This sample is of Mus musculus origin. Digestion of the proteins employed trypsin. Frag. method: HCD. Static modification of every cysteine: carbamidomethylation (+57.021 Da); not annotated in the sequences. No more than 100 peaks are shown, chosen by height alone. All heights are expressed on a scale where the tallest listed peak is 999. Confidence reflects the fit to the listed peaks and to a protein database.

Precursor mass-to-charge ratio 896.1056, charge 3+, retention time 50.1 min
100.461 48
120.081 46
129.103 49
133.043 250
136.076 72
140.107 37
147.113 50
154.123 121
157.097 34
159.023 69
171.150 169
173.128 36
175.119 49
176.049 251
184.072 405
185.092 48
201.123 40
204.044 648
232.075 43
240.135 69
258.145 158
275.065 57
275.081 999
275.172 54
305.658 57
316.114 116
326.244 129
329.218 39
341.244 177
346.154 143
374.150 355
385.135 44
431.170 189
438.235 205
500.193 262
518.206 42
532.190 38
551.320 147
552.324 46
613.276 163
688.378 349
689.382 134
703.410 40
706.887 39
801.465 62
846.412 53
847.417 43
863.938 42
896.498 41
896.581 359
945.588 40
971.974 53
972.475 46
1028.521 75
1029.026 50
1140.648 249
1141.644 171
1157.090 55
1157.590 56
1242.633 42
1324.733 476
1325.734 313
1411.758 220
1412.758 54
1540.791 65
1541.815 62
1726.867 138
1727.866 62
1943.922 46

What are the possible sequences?
#1 [+43.0058]-CAVGSILSEGEESPSPELIHLYQK - 90%

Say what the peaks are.
147.113	y1
275.172	y2
438.235	y3
551.320	y4
688.378	y5
801.465	y6
1140.648	y9
1324.733	y11
1411.758	y12
1540.791	y13
1726.867	y15
863.938	y15++
971.974	y17++
1028.521	y18++
1157.090	y21++
204.044	b1
275.081	b2
374.150	b3
431.170	b4
518.206	b5
129.103	y1-H2O
258.145	y2-NH3
500.193	b5-H2O
613.276	b6-H2O
176.049	a1
346.154	a3
157.097	VG internal
173.128	SI-CO internal
185.092	SP internal
201.123	SI internal
316.114	EGE internal
703.410	PELIHL internal
133.043	imm. C(cam)
136.076	imm. Y
552.324	y4 M+1
689.382	y5 M+1
972.475	y17++ M+1
1029.026	y18++ M+1
1141.644	y9 M+1
1157.590	y21++ M+1
1325.734	y11 M+1
1412.758	y12 M+1
1727.866	y15 M+1

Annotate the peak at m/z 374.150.
At m/z 374.150 the ion is b3, which denotes the first 3 residues (CAV), charge 1+.

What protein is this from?
Testis-expressed protein 264 homolog (Tex264, E9Q137), residues 94 to 117.

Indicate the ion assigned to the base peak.
m/z 275.081 is identified as b2, representing the first 2 residues (CA), charge 1+.